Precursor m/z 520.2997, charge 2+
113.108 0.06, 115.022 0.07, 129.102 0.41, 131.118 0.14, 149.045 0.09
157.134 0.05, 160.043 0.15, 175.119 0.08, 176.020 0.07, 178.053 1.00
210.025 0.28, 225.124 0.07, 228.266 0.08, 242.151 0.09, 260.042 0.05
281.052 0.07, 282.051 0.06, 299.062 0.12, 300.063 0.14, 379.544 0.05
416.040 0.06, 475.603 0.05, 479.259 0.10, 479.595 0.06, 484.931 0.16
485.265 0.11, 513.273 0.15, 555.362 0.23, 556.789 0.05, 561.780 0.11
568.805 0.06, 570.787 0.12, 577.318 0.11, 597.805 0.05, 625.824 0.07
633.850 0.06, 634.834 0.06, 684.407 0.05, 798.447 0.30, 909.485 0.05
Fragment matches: y1-H2O = 129.102, b2 = 242.151, y6 = 684.407, y7 = 798.447
Proposed peptide: [Carbamidomethyl]-AINVINPNK - very weak
Measured neutral mass: 1038.585 Da

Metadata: Sample origin: Temnothorax nylanderi. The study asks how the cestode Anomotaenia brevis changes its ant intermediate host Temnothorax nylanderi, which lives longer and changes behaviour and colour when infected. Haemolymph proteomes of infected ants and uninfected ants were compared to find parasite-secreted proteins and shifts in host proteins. Protein digestion was performed with trypsin. Tandem mass spectra were obtained on Q Exactive HF by means of HCD fragmentation.